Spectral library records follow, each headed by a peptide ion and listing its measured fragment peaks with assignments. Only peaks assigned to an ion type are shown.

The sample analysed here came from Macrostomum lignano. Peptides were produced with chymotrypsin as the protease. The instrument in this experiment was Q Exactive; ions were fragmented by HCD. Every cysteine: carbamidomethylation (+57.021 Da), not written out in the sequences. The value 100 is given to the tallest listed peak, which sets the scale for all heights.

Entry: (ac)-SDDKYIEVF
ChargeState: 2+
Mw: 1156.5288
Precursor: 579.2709
mz: [102.055, 120.081, 130.050, 136.076, 166.086, 227.066, 243.134, 244.129, 265.155, 360.104, 406.197, 470.189, 488.198, 623.265, 633.252, 651.262, 764.345, 893.386]
RelativeIntensity: [13, 100, 4, 3, 64, 2, 2, 2, 10, 2, 3, 4, 4, 3, 8, 11, 7, 3]
assignment: ["a1", "imm F", "b1", "imm Y", "y1", "b2-H2O", "internal IE", "internal DK", "y2", "b3", "internal YIE", "b4-H2O", "b4", "a5", "b5-H2O", "b5", "b6", "b7"]
Est. probability: 99%